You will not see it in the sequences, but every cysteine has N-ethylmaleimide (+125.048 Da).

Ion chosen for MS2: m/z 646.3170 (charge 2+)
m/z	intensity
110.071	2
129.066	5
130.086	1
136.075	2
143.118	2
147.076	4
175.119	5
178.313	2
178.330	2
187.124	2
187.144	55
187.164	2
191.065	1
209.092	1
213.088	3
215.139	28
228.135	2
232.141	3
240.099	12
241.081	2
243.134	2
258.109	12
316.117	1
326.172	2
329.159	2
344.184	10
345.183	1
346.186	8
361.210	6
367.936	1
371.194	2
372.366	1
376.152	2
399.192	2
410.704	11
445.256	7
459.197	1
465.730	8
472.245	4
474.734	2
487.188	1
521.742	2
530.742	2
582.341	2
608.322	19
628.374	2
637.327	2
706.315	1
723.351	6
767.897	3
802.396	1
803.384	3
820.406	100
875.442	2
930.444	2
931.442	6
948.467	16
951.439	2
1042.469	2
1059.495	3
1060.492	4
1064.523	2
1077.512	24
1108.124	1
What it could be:
  TLEQPDYVNGR (firm)
PTMs: none
Calculated mass: 1290.6204 Da
Precursor error: -0.8 ppm
Cleavages seen: 9 of 10
Neutral mass: 1290.619 Da
Specificity: one end was not made by the enzyme
Residues the ladder does not order: T1-L2
Peak annotations:
136.075 → imm Y
175.119 → y1
187.144 → a2
213.088 → internal PD
215.139 → b2
232.141 → y2
240.099 → internal EQ-H2O
243.134 → internal LE
258.109 → internal EQ
326.172 → b3-H2O
329.159 → y3-NH3
344.184 → b3
346.186 → y3
371.194 → internal LEQ
376.152 → internal PDY
410.704 → y7^2
445.256 → y4
465.730 → y8-H2O^2
472.245 → b4
474.734 → y8^2
530.742 → y9-NH3^2
608.322 → y5
637.327 → prec-H2O^2
706.315 → y6-NH3
723.351 → y6
802.396 → y7-H2O
803.384 → y7-NH3
820.406 → y7
930.444 → y8-H2O
931.442 → y8-NH3
948.467 → y8
1042.469 → b9-H2O
1059.495 → y9-H2O
1060.492 → b9
1077.512 → y9

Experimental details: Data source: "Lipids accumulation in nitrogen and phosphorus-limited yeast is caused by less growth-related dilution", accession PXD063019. Species in the dataset: Yarrowia lipolytica and Rhodotorula toruloides. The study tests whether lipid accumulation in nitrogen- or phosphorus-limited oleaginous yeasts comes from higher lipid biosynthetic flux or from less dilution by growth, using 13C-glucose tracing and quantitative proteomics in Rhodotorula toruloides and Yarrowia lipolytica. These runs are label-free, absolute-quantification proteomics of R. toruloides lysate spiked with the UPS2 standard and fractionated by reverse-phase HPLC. Sample details: strain: IFO0880; material: cells; method: label-free data-dependent acquisition, Orbitrap Fusion Lumos. Proteolysis was carried out with trypsin. Dissociation method: HCD.